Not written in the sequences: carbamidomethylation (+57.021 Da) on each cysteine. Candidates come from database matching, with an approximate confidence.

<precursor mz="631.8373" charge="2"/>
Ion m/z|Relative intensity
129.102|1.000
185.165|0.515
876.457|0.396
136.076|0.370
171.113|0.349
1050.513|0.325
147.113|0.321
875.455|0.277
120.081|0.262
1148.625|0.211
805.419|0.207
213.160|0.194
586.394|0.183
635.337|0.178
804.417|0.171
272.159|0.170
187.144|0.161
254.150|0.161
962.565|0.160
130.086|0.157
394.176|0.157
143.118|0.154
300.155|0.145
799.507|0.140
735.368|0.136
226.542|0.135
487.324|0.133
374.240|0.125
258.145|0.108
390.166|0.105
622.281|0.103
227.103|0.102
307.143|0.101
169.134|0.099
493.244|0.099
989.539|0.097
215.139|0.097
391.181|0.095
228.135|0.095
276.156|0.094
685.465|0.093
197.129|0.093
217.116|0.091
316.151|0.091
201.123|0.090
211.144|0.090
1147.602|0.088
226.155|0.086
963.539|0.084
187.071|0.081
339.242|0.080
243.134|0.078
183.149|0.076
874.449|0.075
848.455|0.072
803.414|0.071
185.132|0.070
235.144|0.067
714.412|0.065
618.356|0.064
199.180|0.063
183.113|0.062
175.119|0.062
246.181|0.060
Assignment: VLSDLLEVSCK (firm, 99%)
Monoisotopic mass: 1261.6588 Da
Error: +1.0 ppm
Share of listed intensity explained: 33%
Bond coverage: 8 of 10
Protein match: Diguanylate cyclase (GGDEF) domain-containing protein (Ferpe_0472, H9UAR8)
Position in protein: 244-254
Protein's organism: Fervidobacterium pennivorans
Order not fixed by the main ion series: V1-L2, S3-D4
Fragment assignments:
147.11 → y(1)
307.14 → y(2)
394.18 → y(3)
493.24 → y(4)
622.28 → y(5)
735.37 → y(6)
848.46 → y(7)
1050.51 → y(9)
213.16 → b(2)
129.10 → y(1)-18
130.09 → y(1)-17
185.17 → a(2)
316.15 → int(LSD)
Further peaks fit a co-eluting peptide: IGEYNVVINLK (2+, m/z 631.36): b(2) 171.11, b(3) 300.16, y(3) 374.24, y(4) 487.32, y(5) 586.39, y(6) 685.47, y(7) 799.51, y(8) 962.57, y(10) 1148.63

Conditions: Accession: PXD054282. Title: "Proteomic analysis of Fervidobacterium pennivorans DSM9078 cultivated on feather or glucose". The sample originates from Fervidobacterium pennivorans DSM 9078. Recorded for this sample: strain: DSM 9078; genome: CP003260. Proteins were cut into peptides with trypsin. Instrument | Orbitrap Exploris 480.